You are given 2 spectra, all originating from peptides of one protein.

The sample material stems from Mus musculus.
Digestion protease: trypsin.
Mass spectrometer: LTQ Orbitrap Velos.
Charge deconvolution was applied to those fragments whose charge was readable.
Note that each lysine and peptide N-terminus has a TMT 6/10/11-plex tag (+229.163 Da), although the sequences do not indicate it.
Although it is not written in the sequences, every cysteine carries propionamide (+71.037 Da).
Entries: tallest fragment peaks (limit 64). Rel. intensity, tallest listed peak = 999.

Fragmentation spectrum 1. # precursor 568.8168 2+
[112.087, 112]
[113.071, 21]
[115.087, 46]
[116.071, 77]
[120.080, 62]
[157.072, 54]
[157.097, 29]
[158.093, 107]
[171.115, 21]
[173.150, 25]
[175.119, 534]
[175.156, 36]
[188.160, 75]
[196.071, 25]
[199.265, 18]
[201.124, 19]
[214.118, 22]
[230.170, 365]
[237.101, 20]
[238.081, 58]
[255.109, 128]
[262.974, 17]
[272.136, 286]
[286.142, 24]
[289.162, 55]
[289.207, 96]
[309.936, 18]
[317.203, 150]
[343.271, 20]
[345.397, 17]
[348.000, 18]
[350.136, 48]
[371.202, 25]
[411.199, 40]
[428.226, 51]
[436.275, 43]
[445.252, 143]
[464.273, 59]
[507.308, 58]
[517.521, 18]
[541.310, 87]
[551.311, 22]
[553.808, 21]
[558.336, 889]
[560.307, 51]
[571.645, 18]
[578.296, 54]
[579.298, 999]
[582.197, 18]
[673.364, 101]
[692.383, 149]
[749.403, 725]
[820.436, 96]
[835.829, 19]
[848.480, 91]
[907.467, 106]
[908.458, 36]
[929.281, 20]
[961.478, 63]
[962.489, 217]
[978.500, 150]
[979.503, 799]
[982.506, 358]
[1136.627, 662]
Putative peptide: SFDIGVNR
Reliability: high
Matched peaks:
mz,ion
579.298,b3
558.336,y5
749.403,b5
1136.627,precursor
175.119,y1
230.170,intact tag
272.136,y2-NH3
317.203,b1
692.383,b4
445.252,y4
112.087,immonium R-NH3
158.093,y1-NH3
673.364,y6
820.436,y7
289.207,a1
848.480,b6
541.310,y5-NH3
120.080,immonium F
464.273,b2
289.162,y2
428.226,y4-NH3
560.307,precursor-NH3^2
436.275,a2
157.097,int GV
371.202,y3-NH3
286.142,int DIG
214.118,int VN

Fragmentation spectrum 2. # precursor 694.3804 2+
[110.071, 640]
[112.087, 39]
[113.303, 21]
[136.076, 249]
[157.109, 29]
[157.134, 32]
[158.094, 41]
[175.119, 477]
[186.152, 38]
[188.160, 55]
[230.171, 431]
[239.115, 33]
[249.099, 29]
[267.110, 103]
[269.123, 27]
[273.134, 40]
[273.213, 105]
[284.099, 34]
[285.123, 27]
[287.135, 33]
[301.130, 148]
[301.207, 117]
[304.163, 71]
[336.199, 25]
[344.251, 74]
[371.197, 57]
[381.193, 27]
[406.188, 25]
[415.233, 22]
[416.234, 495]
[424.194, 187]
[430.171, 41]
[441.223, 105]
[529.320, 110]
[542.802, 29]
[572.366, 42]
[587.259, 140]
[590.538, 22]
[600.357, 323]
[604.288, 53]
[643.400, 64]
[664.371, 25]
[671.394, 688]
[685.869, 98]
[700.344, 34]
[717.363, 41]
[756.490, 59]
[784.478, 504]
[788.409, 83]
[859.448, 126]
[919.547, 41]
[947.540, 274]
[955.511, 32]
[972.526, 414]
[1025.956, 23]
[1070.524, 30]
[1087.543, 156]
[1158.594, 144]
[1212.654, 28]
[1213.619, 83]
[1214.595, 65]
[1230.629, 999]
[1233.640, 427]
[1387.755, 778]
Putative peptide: ADLAAIYHER
Reliability: high
Matched peaks:
mz,ion
1387.755,precursor
671.394,b5
110.071,immonium H
784.478,b6
416.234,b2
175.119,y1
230.171,intact tag
972.526,y8
600.357,b4
947.540,b7
136.076,immonium Y
424.194,y3-NH3
1087.543,y9
301.130,int YH
587.259,y4-NH3
859.448,y7
301.207,b1
529.320,b3
273.213,a1
441.223,y3
267.110,int HE
685.869,precursor-NH3^2
788.409,y6
304.163,y2
643.400,a5
604.288,y4
158.094,y1-NH3
430.171,int YHE
919.547,a7
717.363,y5
273.134,int YH-CO
112.087,immonium R-NH3
700.344,y5-NH3
239.115,int HE-CO
287.135,y2-NH3
955.511,y8-NH3
1070.524,y9-NH3
542.802,b8^2
249.099,int HE-H2O
157.109,y1-H2O

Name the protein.
Glycerophosphocholine cholinephosphodiesterase ENPP6 (Enpp6, Q8BGN3).

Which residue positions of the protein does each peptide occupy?
SFDIGVNR (102-109), ADLAAIYHER (182-191).

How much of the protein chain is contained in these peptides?
18 of 440 residues; coverage 4%.